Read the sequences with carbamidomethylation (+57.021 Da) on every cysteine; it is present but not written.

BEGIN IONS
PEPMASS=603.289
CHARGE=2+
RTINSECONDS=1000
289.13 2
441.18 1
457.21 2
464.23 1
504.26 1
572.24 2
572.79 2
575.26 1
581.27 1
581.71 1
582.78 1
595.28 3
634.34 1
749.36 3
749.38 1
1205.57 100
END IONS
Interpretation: RANDDLGGTMR
Estimated confidence: very likely, 90%
Next best: nothing close
Mods: none | Formula: C46H80N18O18S | Theoretical neutral mass: 1204.5619 Da | Bond coverage: 3 of 10 | Taxon: Caulobacter vibrioides | Observed mass: 1204.563 Da | Order taken from the database: R1-D4, L6-G7, G8-R11
Explained peaks: 289.13 is y2-NH3 | 457.21 is b4 | 464.23 is y4 | 572.24 is b5 | 634.34 is y6 | 749.36 is y7 | 1205.57 is p

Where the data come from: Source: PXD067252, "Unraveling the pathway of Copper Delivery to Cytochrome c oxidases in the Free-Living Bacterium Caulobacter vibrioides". The sample was obtained from Caulobacter vibrioides NA1000. Conditions of this sample: strain: NA1000; material: whole cells. The digestion used trypsin. The instrument used was timsTOF Pro.